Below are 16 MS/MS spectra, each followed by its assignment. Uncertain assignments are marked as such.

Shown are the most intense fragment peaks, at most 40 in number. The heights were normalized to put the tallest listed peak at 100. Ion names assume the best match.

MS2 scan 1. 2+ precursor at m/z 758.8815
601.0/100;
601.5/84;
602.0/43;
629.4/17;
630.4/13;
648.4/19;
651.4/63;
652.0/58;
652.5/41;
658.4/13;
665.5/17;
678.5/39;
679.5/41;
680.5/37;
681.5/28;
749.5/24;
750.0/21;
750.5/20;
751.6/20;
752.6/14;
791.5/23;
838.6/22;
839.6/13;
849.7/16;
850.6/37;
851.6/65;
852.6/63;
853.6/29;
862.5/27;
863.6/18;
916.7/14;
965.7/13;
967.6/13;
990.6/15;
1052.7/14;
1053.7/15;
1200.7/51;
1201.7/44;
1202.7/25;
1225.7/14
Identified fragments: 601.0: y10++, 651.4: y11++, 1200.7: y10, 1201.7: y10 isotope, 678.5: y5, 862.5: y7, 749.5: precursor-H2O++, 791.5: y6, 838.6: b8, 863.6: y7 isotope, 990.6: y8, 967.6: b9, 839.6: b8 isotope
Best match: DVTPLQAIEEMNR isolated at M+1 0.90
Chemical formula: C63H106N18O23S
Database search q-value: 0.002

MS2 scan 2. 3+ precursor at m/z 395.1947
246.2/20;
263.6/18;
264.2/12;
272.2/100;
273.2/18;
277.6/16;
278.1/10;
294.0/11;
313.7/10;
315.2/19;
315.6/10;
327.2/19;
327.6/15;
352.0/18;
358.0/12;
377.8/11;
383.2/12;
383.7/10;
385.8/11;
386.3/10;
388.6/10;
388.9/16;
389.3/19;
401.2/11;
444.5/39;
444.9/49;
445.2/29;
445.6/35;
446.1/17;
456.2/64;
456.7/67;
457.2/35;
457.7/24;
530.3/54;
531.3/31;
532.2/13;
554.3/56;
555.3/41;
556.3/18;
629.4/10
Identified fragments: 272.2: y2, 456.2: b7++, 554.3: b4, 530.3: y4, 327.2: b5++, 315.2: y5++, 277.6: b4++, 401.2: y3, 383.7: y6++, 629.4: y5
Best match: MREHVEEPR isolated at M+1 0.99
Chemical formula: C48H79N17O16S
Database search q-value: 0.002

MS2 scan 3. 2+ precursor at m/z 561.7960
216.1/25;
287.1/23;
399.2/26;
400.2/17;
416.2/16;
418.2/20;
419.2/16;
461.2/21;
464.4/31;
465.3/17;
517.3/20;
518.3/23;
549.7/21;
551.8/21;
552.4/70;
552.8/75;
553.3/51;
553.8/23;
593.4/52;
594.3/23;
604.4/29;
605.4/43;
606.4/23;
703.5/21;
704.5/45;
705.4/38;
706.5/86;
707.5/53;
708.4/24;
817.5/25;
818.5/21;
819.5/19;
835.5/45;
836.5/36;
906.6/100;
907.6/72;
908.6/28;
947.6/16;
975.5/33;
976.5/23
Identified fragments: 906.6: y8, 706.5: y6, 907.6: y8 isotope, 552.4: precursor-H2O++, 593.4: y5, 835.5: y7, 975.5: b9, 464.4: y4, 399.2: b4-NH3, 216.1: b2, 817.5: y7-H2O, 594.3: y5 isotope, 976.5: b9 isotope, 287.1: b3, 418.2: y7++, 947.6: a9, 416.2: b4
Best match: TNAEIEGFLK isolated at M+1 0.99
Chemical formula: C50H80N12O17
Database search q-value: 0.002

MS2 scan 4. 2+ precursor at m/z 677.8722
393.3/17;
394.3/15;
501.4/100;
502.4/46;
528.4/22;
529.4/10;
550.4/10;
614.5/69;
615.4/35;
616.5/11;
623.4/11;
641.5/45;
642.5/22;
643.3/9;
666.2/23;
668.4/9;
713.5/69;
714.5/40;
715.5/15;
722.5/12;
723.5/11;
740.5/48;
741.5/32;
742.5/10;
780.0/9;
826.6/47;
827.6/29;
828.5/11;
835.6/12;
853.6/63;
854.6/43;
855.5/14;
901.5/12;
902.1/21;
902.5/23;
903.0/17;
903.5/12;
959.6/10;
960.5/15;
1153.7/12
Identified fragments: 501.4: y4, 713.5: y6, 614.5: y5, 853.6: b8, 740.5: b7, 826.6: y7, 641.5: b6, 854.6: b8 isotope, 714.5: y6 isotope, 615.4: y5 isotope, 827.6: y7 isotope, 642.5: b6 isotope, 528.4: b5, 722.5: b7-H2O, 835.6: b8-H2O, 623.4: b6-H2O, 529.4: b5 isotope, 668.4: precursor-H2O++
Best match: EVDALIVIPNDR isolated at M+1 0.90
Chemical formula: C59H100N16O20
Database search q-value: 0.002

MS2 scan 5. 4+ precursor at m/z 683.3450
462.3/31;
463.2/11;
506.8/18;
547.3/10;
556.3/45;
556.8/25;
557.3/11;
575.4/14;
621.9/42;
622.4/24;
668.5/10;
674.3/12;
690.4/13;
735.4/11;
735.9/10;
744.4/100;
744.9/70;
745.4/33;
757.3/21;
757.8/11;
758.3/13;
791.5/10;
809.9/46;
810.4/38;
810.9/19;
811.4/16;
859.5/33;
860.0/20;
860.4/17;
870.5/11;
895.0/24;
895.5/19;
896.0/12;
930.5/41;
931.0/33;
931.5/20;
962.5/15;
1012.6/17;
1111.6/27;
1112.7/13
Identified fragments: 744.4: y15++, 809.9: y16++, 621.9: b14++, 930.5: y19++, 859.5: y17++, 462.3: y5, 1111.6: b13, 895.0: y18++, 757.3: b9, 1012.6: b12, 962.5: y11, 575.4: y6, 1112.7: b13 isotope, 690.4: y7, 870.5: b10, 735.4: b16++ or y15-H2O++, 463.2: y5 isotope, 791.5: b17++
Best match: GASGSVLNAIAAVMPELWGGSADLGGSNK isolated at M+1 0.90
Chemical formula: C117H189N33O40S
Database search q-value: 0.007

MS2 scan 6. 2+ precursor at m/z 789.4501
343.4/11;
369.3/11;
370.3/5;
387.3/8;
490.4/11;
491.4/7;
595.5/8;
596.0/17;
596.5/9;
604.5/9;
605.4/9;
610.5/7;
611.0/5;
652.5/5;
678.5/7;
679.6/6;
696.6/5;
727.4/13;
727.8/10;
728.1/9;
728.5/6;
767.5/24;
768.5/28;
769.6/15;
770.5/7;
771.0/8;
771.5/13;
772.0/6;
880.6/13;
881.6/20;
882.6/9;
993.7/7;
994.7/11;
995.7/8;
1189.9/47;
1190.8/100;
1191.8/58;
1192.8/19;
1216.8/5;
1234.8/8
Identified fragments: 1189.9: y10, 767.5: y6, 880.6: y7, 343.4: y3, 490.4: y4, 369.3: b4-H2O, 604.5: y5, 595.5: y10++, 387.3: b4, 678.5: b7-H2O, 993.7: y8, 696.6: b7, 1216.8: b11-NH3
Best match: ATTLPVILYNFPAR isolated at M+2 0.90; alternatively ATTLPVILYN(deam)FPAR isolated at M+1 0.05
Deamidation and a 13C precursor both add about 1 Da.
Chemical formula: C75H118N18O19
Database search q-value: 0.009

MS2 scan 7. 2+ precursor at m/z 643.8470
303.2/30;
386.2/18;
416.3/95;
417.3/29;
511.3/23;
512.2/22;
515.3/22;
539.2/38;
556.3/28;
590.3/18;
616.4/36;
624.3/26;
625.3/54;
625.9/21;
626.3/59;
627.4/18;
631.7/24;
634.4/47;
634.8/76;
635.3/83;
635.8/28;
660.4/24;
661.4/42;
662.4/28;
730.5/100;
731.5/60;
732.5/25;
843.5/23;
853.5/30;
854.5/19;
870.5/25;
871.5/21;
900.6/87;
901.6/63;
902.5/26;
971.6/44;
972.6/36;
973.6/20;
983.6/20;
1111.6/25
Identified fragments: 730.5: y6, 416.3: y3, 900.6: y8, 901.6: y8 isotope, 731.5: y6 isotope, 634.4: precursor-H2O++, 971.6: y9, 539.2: b6-NH3, 616.4: y5, 853.5: b9-NH3, 303.2: y2, 417.3: y3 isotope, 556.3: b6, 870.5: b9, 1111.6: b11, 843.5: y7, 515.3: y4, 983.6: b10, 854.5: b9-NH3 isotope, 386.2: b4
Best match: ANEAGINTVIQR isolated at M+1 0.95
Chemical formula: C53H92N18O19
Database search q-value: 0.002

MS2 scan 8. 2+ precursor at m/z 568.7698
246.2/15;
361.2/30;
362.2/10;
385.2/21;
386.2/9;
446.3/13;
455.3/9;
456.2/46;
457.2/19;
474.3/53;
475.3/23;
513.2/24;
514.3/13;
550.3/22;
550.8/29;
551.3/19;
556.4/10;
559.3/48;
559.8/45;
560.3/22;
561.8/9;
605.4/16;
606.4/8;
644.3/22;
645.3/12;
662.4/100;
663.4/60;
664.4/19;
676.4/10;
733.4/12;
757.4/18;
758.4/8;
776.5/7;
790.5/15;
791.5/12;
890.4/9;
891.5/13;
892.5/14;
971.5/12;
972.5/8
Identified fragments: 662.4: y6, 474.3: y4, 559.3: precursor-H2O++, 456.2: b5-H2O, 361.2: y3, 513.2: b6-H2O, 475.3: y4 isotope, 644.3: b7-H2O, 385.2: b4-H2O, 457.2: b5-H2O isotope, 757.4: b8-H2O, 605.4: y5, 246.2: y2, 790.5: y8, 891.5: y9, 446.3: y9++ or a5, 971.5: b10-H2O, 733.4: y7, 362.2: y3 isotope, 890.4: b9, 606.4: y5 isotope, 758.4: b8-H2O isotope
Best match: EDTGAGMLDVK isolated at M+1 0.99
Chemical formula: C46H78N12O19S
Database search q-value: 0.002

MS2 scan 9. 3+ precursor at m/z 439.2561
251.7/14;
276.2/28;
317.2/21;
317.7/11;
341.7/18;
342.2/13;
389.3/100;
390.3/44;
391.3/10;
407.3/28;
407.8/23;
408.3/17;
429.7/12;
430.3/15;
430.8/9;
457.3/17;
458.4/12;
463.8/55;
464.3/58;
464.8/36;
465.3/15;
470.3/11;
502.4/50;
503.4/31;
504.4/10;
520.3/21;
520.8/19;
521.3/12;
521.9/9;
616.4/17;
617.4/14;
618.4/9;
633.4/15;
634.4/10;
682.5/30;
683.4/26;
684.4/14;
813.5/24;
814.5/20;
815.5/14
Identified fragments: 389.3: y3, 463.8: b9++, 502.4: y4, 682.5: b7, 276.2: y2, 407.3: b8++, 813.5: b8, 317.2: y5++, 520.3: b10++, 341.7: b7++, 457.3: b4, 616.4: y5-NH3, 633.4: y5, 251.7: y4++, 429.7: y8++
Best match: KNTLPGAMILTR isolated at M+1 0.85
Chemical formula: C57H103N17O16S
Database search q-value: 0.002

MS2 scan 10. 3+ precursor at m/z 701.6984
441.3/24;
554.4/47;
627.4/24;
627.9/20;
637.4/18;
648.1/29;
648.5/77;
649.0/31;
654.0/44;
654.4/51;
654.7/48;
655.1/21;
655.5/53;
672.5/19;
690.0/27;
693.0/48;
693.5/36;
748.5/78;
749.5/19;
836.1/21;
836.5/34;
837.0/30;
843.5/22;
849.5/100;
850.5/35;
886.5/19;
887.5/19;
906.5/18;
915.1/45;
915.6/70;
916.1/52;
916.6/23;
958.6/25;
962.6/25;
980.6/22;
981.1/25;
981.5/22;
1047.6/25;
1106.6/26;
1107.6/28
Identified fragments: 654.4: y18+++, 915.1: y17++, 648.1: b7 or y18-H2O+++, 980.6: y18++, 836.1: y15++, 886.5: y16++
Best match: AAMGTSEATDLVRPILDDVK isolated at M+1 0.80

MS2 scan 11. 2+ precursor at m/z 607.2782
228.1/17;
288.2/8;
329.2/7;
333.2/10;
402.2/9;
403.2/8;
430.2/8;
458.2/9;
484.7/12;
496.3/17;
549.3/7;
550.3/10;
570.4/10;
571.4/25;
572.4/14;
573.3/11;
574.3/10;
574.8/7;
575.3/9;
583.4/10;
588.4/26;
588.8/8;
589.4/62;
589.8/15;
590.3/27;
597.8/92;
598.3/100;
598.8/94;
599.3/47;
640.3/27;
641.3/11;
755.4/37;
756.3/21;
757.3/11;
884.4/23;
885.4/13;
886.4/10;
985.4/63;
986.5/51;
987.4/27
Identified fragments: 597.8: precursor-H2O++, 985.4: y9, 755.4: y7, 640.3: y6, 884.4: y8, 756.3: y7 isotope, 496.3: y4, 228.1: b2, 885.4: y8 isotope, 573.3: b5, 641.3: y6 isotope, 333.2: y3, 550.3: y10++, 583.4: y5, 458.2: b4, 430.2: a4, 329.2: b3
Best match: INTEDGSYTGR isolated at M+1 0.99
Chemical formula: C49H77N15O21
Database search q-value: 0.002

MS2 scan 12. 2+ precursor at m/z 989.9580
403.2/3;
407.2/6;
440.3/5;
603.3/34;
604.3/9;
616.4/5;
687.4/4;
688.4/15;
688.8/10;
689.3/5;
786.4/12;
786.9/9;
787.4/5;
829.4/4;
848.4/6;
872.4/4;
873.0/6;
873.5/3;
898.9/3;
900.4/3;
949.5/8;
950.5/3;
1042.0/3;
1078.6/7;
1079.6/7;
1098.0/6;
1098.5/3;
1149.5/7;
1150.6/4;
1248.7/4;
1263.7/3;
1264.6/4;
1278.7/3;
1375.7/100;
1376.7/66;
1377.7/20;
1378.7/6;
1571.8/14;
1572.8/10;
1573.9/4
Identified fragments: 1375.7: y12, 1376.7: y12 isotope, 603.3: b6, 688.4: y12++, 1571.8: y14, 786.4: y14++, 1572.8: y14 isotope, 604.3: b6 isotope, 949.5: y8, 1149.5: y10, 1078.6: y9, 407.2: b4, 616.4: y5, 687.4: y6, 829.4: b8, 900.4: b9, 898.9: y17-H2O++, 1278.7: y11, 403.2: y3, 1263.7: a12, 950.5: y8 isotope
Best match: YAGDPVPEAEC[+45.9877]LANVVER isolated at M+1 0.90

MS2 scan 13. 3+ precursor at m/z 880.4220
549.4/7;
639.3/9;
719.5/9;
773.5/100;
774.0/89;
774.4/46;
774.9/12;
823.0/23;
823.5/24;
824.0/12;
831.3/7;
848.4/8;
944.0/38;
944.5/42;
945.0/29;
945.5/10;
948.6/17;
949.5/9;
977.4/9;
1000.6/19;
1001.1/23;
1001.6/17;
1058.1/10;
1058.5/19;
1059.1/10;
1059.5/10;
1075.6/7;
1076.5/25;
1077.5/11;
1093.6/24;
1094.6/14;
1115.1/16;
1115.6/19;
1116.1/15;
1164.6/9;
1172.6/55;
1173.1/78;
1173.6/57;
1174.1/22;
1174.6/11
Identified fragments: 773.5: y14++, 1173.6: b10-NH3, 1172.6: y21++, 944.0: y17++, 1076.5: b9-NH3, 1093.6: b9, 823.0: y15++, 1000.6: y18++, 948.6: y9, 1115.1: y20++, 1094.6: b9 isotope, 1077.5: b9-NH3 isotope, 1058.1: y19++, 977.4: b8-NH3, 719.5: y7, 949.5: y9 isotope, 639.3: b5, 848.4: b7-H2O, 549.4: y5, 1075.6: b9-H2O, 831.3: y22+++
Best match: FFDNDINQVPTHC[+45.9877]ITQGIGTIMK isolated at M+1 0.85

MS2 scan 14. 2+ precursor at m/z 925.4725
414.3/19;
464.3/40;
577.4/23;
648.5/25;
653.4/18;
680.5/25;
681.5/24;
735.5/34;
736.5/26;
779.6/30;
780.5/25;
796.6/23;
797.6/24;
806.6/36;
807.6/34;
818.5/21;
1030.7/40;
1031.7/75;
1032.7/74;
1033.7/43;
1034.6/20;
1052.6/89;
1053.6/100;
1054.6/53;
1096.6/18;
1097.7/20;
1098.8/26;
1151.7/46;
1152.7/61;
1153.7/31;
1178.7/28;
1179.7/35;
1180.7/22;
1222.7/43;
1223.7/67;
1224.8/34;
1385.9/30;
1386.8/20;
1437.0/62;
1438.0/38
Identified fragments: 1052.6: y10, 1151.7: y11, 1222.7: y12, 464.3: y4, 806.6: y8, 735.5: y7, 779.6: b8-NH3, 680.5: b7-NH3, 648.5: y6, 796.6: b8, 577.4: y5, 1096.6: b11-NH3
Best match: ALVDNLAVMDASALSMAR isolated at M+2 0.60; alternatively ALVDN(deam)LAVMDASALSMAR isolated at M+1 0.30
Deamidation and a 13C precursor both add about 1 Da.

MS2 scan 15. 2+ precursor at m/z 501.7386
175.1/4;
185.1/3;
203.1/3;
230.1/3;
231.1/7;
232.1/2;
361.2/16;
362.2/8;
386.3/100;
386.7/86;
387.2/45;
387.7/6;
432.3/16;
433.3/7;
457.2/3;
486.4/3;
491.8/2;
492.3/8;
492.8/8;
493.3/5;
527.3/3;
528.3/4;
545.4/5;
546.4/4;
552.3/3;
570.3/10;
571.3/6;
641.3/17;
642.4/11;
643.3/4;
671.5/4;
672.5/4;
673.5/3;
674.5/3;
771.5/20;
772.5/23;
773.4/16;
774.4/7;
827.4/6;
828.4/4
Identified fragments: 386.3: y6++, 771.5: y6, 641.3: b6, 361.2: y2, 432.3: y3, 570.3: b5, 492.3: precursor-H2O++, 231.1: b2, 827.4: b7, 545.4: y4, 828.4: b7 isotope, 175.1: y1, 528.3: y4-NH3, 203.1: a2, 457.2: b4, 674.5: y5, 527.3: y4-H2O, 552.3: b5-H2O
Best match: DDPELAWR isolated at M+1 0.99
Chemical formula: C44H64N12O15
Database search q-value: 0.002

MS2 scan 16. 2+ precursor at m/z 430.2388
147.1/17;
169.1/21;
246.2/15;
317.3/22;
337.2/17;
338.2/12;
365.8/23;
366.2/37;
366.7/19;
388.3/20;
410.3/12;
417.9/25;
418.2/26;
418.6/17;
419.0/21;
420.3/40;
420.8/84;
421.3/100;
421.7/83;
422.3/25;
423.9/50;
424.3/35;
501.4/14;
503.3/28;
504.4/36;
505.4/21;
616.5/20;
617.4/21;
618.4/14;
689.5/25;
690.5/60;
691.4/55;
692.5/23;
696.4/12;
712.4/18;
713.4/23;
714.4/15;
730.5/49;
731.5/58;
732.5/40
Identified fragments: 420.8: precursor-H2O++, 730.5: y7, 365.8: y7++, 713.4: y7-NH3, 317.3: y3, 388.3: y4, 616.5: y6, 712.4: b8, 147.1: y1, 246.2: y2, 501.4: y5
Best match: GANDLAAVK isolated at M+1 0.99
Chemical formula: C36H63N11O13
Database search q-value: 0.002

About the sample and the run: Organisms in this study: Bifidobacterium longum subsp. infantis and Bifidobacterium longum subsp. infantis ATCC 15697 = JCM 1222 = DSM 20088. Proteolysis was carried out with trypsin. The measurements were made on Orbitrap Fusion. Fragment masses are of low resolution, good to about 0.5 m/z.